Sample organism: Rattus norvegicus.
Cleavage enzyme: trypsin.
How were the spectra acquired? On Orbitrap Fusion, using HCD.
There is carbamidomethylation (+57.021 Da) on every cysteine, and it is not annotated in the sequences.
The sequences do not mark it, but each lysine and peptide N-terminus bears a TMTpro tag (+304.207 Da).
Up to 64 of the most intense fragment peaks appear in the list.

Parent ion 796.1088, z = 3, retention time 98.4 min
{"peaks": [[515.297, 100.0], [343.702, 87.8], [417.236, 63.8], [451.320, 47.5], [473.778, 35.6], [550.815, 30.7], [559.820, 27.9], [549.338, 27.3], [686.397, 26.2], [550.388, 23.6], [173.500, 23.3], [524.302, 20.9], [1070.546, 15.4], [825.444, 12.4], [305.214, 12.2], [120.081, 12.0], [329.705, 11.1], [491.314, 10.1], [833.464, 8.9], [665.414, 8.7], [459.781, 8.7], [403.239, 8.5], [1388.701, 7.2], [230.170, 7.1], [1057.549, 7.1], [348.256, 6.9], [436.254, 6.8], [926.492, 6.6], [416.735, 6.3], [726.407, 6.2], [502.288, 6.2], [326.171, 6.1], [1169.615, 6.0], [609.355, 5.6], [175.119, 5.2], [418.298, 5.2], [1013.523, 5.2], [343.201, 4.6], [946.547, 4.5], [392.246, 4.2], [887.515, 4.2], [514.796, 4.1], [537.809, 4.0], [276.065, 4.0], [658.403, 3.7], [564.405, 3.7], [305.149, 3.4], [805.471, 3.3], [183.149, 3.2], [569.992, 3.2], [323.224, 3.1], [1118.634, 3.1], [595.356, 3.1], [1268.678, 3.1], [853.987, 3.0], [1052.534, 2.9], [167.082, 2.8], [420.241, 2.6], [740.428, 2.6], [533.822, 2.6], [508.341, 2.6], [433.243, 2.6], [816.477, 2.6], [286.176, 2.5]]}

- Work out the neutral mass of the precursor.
  2385.305 Da, calculated as (m/z − 1.00728) × 3.

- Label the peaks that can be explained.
  515.297 b_6-H2O^2+
343.702 b_3^2+
417.236 b_4^2+
451.320 y_1
473.778 b_5^2+
550.815 b_7-H2O^2+
559.820 b_7^2+
549.338 b_2
686.397 b_3
550.388 y_2
524.302 b_6^2+
1070.546 y_7
825.444 y_4
305.214 tag ion
120.081 Imm-F
833.464 b_4
665.414 y_3
436.254 b_1
926.492 y_5
1169.615 y_8
609.355 b_8^2+
1013.523 y_6
946.547 b_5
276.065 internal-CD
658.403 a_3
805.471 a_4
1118.634 b_7
1268.678 y_9
1052.534 y_7-H2O
433.243 internal-FLTA
286.176 internal-LTA

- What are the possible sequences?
  MLHFLTAVVGSTCDVK (0.99)

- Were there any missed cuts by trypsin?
  Missed sites: 0.

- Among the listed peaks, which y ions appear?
  y1, y2, y3, y4, y5, y6, y7, y8 and y9.

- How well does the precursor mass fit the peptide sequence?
  The error is 0.0 ppm, given a calculated m/z of 796.1088.

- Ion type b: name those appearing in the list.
  b1, b2, b3, b4, b5, b6, b7 and b8.